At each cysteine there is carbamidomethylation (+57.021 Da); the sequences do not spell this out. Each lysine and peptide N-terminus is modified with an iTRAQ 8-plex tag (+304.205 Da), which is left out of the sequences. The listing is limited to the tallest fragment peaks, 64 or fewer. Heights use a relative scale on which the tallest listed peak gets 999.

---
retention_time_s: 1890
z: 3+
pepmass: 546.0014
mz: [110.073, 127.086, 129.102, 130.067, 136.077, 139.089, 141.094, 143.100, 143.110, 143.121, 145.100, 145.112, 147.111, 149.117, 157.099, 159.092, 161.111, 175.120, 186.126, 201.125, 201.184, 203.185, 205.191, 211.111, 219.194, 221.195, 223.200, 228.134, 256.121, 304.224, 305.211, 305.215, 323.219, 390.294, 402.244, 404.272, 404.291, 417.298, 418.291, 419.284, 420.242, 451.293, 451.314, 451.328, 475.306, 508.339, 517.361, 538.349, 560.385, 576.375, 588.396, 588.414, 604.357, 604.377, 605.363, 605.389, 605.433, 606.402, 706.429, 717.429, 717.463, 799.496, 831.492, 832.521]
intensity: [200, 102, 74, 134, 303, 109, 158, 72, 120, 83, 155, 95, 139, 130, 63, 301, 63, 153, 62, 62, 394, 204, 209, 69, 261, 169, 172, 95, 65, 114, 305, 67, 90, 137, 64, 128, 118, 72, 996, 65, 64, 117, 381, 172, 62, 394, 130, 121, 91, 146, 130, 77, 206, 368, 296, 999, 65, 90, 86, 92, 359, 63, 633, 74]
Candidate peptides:
- LWLNVTPGK (very high, 99%)
Mods: only the fixed ones | Chemical formula: C63[13C]14H126N18[15N]2O18 | Mass error: -8.9 ppm | Backbone bonds with an ion: 8 of 8 | Protein: Myosin VIIB (MYO7B, A0ABI7YG53) | Location: 1895-1903 | Neutral mass: 1634.982 Da
Ions assigned: W immonium at 159.092, int. LN at 228.134, cleaved tag at 305.211, a1 at 390.294, b1 at 418.291, y1 at 451.314, y2 at 508.339, a2 at 576.375, b2 at 604.377, y3 at 605.389, y4 at 706.429, b3 at 717.463, b4 at 831.492

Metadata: Organism(s): Felis catus. Sample details: time: 7 days post-infection. The peptides come from proteins digested with trypsin. The mass spectrometer was TripleTOF 5600.